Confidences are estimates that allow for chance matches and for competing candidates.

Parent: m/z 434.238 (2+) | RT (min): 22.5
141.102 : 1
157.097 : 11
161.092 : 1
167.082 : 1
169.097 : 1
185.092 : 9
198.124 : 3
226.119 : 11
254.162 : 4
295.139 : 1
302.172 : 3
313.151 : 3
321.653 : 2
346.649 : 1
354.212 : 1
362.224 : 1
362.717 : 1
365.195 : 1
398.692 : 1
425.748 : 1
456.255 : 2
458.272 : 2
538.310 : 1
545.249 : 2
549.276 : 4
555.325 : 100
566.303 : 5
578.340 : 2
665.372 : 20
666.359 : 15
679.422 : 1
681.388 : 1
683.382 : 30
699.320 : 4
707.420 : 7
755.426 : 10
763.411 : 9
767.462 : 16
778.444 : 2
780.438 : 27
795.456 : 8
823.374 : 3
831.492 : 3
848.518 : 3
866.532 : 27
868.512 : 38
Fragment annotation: 302.172 (y3 +PSV), 458.272 (y4 +R), 555.325 (y5 +P), 683.382 (y6 +Q), 780.438 (y7 +P), 185.092 (b2 +SP), 313.151 (b3 +Q), 566.303 (b5 +PR), 665.372 (y6-H2O), 666.359 (y6-NH3), 763.411 (y7-NH3), 167.082 (b2-H2O), 295.139 (b3-H2O), 549.276 (b5-NH3), 157.097 (a2), 538.310 (a5), 198.124 (int(PQ-CO)), 226.119 (int(PQ)), 254.162 (int(PR))
Best hit: SPQPRPSV
Probability: 0.99
Mods: none | Theoretical neutral mass: 866.4610 Da | Bond coverage: 5 of 7 | Source protein: Macrophage colony-stimulating factor 1 (CSF1, P09603) | Organism: Homo sapiens | Measured neutral mass: 866.461 Da

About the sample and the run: The sample is from Homo sapiens. Sample conditions: strain: C1R.B*07:02; material: B-lymphoblastoid cells; genotype: transfected with HLA-B*07:02; treatment: uninfected; extract: HLA class I peptides immunopurified with W6/32 antibody; fraction: pool 6. These are peptides measured without any protease digest. Instrument | Q Exactive.